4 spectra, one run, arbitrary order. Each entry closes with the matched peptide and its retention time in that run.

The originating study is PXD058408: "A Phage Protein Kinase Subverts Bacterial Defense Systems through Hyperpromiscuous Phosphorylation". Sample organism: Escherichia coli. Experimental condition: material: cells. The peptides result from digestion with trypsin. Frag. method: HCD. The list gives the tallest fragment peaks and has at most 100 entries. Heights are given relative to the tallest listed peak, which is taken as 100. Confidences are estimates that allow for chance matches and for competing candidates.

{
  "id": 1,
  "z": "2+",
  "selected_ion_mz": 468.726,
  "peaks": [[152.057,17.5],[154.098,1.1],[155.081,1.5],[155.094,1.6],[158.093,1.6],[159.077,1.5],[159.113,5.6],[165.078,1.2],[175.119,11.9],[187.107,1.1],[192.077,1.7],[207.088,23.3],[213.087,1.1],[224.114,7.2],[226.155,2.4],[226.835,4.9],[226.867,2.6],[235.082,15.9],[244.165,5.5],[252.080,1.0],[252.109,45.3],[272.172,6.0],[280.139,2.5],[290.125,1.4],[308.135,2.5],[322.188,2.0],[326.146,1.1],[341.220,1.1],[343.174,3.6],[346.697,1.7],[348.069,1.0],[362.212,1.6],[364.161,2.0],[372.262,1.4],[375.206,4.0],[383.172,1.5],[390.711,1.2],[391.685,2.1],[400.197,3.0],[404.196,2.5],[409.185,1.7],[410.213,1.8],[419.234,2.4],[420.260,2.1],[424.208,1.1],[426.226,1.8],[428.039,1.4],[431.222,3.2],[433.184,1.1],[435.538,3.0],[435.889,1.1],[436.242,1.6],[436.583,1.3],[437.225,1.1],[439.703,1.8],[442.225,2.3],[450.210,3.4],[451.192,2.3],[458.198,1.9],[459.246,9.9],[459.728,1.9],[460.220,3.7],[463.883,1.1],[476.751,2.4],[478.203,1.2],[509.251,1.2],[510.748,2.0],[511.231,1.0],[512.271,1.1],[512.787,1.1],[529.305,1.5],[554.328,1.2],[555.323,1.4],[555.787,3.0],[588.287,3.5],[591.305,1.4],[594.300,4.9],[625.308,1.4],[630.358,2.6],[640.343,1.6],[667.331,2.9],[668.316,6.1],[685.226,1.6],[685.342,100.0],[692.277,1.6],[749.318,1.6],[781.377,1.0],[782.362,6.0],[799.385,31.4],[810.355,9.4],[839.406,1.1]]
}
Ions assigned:
175.119 y1 +R
322.188 y2 +F
459.246 y3 +H
588.287 y4 +E
685.342 y5 +P
343.174 y5^2
799.385 y6 +N
400.197 y6^2
252.109 b2 +HN
478.203 b4 +PE
308.135 b5^2 +H
158.093 y1-17
667.331 y5-18
668.316 y5-17
781.377 y6-18
782.362 y6-17
391.685 y6-17^2
235.082 b2-17
224.114 a2
450.210 a4
364.161 internal-PEH
511.231 internal-PEHF
Match: HNPEHFR
Reliability: high
Retention time: 15.0 min

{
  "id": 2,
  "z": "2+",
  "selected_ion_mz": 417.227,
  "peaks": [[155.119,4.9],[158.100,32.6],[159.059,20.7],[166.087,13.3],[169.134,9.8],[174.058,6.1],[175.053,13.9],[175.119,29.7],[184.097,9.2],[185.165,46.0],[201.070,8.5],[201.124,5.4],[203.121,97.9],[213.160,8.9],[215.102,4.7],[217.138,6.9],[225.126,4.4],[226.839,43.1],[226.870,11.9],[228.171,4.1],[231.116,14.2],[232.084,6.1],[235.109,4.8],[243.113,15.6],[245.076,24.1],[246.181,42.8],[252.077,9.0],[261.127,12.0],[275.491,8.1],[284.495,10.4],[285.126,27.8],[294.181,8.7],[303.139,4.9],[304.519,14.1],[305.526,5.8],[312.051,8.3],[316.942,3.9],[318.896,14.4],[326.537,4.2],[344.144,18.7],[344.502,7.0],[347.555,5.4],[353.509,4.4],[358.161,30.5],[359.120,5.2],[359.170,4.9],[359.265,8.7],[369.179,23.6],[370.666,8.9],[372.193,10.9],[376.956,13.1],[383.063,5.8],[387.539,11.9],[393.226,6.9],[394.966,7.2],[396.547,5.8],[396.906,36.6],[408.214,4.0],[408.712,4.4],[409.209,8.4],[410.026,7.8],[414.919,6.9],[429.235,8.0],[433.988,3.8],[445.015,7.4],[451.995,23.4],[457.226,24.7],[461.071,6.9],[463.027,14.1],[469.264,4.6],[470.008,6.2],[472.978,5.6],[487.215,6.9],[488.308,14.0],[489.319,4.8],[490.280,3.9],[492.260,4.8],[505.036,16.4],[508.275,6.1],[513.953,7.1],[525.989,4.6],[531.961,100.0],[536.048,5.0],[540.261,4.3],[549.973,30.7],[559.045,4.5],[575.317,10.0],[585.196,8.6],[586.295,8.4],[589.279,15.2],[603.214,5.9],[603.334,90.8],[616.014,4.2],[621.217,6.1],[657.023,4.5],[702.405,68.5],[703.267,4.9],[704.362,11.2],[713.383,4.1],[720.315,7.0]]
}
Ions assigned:
246.181 y2 +VK
359.265 y3 +I
488.308 y4 +E
603.334 y5 +D
702.405 y6 +V
231.116 b2 +MV
228.171 y2-18
203.121 a2
408.712 precursor-17^2
344.144 internal-VDE
358.161 internal-DEI
457.226 internal-VDEI
Match: MVDEIVK
Reliability: high
Retention time: 41.0 min

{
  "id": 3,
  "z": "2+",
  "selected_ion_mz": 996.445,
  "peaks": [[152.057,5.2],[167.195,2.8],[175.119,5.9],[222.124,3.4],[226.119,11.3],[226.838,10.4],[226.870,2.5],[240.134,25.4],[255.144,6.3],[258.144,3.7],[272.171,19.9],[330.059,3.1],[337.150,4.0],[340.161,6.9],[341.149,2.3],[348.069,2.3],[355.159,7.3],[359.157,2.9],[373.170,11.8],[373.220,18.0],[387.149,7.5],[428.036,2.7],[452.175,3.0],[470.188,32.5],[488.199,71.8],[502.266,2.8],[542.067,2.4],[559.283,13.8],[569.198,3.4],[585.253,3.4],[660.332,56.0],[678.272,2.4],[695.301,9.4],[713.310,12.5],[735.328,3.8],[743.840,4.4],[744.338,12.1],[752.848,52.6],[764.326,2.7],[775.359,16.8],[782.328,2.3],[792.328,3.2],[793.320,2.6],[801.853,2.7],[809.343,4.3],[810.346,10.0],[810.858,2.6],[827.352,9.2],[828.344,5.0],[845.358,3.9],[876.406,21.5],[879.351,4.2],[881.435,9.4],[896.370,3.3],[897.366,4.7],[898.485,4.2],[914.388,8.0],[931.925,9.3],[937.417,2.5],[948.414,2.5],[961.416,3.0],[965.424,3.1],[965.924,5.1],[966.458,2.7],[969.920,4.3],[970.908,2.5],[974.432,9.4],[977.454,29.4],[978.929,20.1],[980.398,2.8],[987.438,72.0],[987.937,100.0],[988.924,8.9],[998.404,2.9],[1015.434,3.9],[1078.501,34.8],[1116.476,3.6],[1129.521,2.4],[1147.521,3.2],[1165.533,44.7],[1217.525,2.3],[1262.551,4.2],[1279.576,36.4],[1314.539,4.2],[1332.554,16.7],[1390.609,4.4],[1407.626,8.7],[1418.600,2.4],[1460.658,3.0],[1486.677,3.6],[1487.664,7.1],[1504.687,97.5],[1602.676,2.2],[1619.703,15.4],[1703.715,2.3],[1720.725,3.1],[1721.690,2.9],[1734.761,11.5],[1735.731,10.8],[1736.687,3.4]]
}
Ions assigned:
175.119 y1 +R
272.171 y2 +P
373.220 y3 +T
502.266 y4 +E
559.283 y5 +G
660.332 y6 +T
775.359 y7 +D
876.406 y8 +T
977.454 y9 +T
1078.501 y10 +T
1165.533 y11 +S
1279.576 y12 +N
1407.626 y13 +Q
1504.687 y14 +P
752.848 y14^2
1619.703 y15 +D
931.925 y17^2 +KD
258.144 b2 +EK
373.170 b3 +D
488.199 b4 +D
585.253 b5 +P
713.310 b6 +Q
827.352 b7 +N
914.388 b8 +S
1015.434 b9 +T
1116.476 b10 +T
1217.525 b11 +T
1332.554 b12 +D
1720.725 b16
255.144 y2-17
1147.521 y11-18
1262.551 y12-17
1390.609 y13-17
1486.677 y14-18
1487.664 y14-17
743.840 y14-18^2
744.338 y14-17^2
1602.676 y15-17
801.853 y15-17^2
240.134 b2-18
355.159 b3-18
470.188 b4-18
695.301 b6-18
809.343 b7-18
896.370 b8-18
897.366 b8-17
998.404 b9-17
1314.539 b12-18
987.438 precursor-18^2
987.937 precursor-17^2
226.119 internal-PQ
340.161 internal-PQN
359.157 internal-KDD
Match: EKDDPQNSTTTDTGETPR
Reliability: high
Retention time: 18.1 min

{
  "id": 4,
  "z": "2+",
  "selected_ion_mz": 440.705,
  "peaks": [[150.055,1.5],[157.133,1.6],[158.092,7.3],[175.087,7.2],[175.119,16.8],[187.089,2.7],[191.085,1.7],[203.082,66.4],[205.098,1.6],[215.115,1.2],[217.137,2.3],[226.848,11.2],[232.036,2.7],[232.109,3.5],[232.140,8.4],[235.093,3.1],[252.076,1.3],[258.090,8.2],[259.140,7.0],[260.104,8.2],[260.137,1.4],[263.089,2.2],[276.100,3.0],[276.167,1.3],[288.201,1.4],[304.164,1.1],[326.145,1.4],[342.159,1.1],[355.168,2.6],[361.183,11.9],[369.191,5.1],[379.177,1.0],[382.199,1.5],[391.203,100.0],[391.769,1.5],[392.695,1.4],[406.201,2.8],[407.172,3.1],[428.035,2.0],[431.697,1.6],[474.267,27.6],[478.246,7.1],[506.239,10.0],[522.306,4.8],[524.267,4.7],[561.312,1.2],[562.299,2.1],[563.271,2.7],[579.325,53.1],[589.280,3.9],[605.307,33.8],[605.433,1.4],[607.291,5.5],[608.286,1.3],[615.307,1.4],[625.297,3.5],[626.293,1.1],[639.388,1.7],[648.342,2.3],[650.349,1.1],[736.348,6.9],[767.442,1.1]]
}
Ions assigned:
175.119 y1 +R
232.140 y2 +G
361.183 y3 +E
474.267 y4 +I
605.307 y5 +M
736.348 y6 +M
276.100 b3 +GSM
158.092 y1-17
215.115 y2-17
258.090 b3-18
431.697 precursor-18^2
Match: GSMMIEGR
Reliability: high
Retention time: 35.0 min